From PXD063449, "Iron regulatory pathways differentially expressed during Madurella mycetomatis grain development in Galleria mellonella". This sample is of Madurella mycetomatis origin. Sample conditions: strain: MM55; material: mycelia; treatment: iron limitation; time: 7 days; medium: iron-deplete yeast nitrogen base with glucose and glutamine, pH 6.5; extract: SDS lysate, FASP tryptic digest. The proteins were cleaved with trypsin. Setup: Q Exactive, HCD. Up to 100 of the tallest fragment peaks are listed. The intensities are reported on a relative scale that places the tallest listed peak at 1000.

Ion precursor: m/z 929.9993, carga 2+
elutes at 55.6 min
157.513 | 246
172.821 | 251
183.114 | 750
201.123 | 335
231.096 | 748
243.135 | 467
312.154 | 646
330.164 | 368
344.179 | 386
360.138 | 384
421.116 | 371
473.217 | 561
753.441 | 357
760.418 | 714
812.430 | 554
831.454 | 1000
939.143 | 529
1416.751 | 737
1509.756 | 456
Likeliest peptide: VTELETELLAAKDEVAK
Assignment confidence: 0.90
Chemical formula: C81H139N19O30
Calculated mass: 1857.9935 Da
Mass error: -5.1 ppm
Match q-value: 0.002
Stretches of unproven order: V1-T2, E5-L9, A11-K17
Ions assigned:
mz,ion
183.114,b2-H2O
201.123,b2
231.096,internal TE
243.135,internal EL
312.154,b3-H2O
330.164,b3
344.179,internal TEL
360.138,internal ETE
760.418,y7
812.430,b15-H2O^2
831.454,y8
1416.751,y13